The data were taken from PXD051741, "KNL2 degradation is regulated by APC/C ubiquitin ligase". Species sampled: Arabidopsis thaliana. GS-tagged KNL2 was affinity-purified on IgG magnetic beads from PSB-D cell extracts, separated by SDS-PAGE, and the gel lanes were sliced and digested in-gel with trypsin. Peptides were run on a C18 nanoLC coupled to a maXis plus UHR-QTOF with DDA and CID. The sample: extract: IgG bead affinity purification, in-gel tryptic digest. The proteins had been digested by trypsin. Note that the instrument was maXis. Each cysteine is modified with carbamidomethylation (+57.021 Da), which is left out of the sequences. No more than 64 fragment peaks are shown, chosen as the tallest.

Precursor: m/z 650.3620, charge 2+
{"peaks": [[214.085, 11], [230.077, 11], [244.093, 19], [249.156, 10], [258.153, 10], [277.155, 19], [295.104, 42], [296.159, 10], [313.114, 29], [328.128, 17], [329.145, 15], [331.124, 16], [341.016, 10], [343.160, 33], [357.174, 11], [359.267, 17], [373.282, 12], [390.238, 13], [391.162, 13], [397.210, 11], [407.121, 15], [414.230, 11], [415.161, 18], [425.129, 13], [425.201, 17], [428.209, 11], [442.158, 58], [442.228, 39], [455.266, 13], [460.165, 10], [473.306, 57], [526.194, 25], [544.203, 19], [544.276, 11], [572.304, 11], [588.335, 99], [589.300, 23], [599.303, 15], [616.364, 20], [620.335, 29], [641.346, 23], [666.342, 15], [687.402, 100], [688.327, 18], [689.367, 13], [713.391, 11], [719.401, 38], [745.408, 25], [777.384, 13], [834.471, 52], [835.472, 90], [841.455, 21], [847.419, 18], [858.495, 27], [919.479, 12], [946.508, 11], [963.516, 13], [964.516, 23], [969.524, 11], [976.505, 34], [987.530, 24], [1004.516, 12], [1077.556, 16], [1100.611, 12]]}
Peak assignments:
mz,ion
442.228,b4
858.495,y7
745.408,y6
987.530,y8
641.346,precursor-H2O++
841.455,y7-NH3
616.364,y5
425.201,b4-NH3
666.342,b6-H2O
1100.611,y9
969.524,y8-H2O
414.230,a4
296.159,b3-NH3
Best match: QAIELEVEQLK
ID confidence: 0.99
Close rivals: none
Modified residues: none
Calculated mass: 1298.7082 Da
Bond coverage: 5 of 10
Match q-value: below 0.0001